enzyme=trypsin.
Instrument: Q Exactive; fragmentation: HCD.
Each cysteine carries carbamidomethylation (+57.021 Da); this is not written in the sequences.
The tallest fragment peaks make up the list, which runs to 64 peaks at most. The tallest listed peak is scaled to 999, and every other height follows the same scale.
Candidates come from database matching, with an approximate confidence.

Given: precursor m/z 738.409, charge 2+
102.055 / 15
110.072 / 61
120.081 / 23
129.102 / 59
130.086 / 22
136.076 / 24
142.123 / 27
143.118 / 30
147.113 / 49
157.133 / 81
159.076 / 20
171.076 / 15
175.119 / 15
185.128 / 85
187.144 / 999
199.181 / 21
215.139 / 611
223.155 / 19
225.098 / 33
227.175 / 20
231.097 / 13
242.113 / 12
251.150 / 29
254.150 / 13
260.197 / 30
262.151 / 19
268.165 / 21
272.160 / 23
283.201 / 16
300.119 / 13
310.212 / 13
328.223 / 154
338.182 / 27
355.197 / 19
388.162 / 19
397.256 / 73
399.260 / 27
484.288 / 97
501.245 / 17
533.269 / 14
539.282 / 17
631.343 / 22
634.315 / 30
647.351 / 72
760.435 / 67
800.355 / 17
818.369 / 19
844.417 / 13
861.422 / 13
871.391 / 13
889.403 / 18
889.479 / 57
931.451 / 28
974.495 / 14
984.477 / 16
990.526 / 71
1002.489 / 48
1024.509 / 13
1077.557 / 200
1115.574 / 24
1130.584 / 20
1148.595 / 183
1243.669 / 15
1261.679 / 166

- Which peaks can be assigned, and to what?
  102.06,immonium E
110.07,immonium H
129.10,y1-H2O
130.09,y1-NH3
136.08,immonium Y
147.11,y1
157.13,internal LA-CO
159.08,internal AS
185.13,internal LA
187.14,a2
199.18,internal IL-CO
215.14,b2
223.16,internal HI-CO
225.10,internal SH
227.18,internal IL
231.10,internal TE
251.15,internal HI
254.15,internal LAS-H2O
260.20,y2
272.16,internal LAS
310.21,b3-H2O
328.22,b3
338.18,internal SHI
388.16,internal YSH
397.26,y3
399.26,b4
484.29,y4
501.25,internal LYSH
539.28,y9++
631.34,y11++
647.35,y5
760.44,y6
889.48,y7
990.53,y8
1077.56,y9
1130.58,y10-H2O
1148.60,y10
1243.67,y11-H2O
1261.68,y11

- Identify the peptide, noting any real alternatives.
  TILASTELYSHIK (prob. 0.99)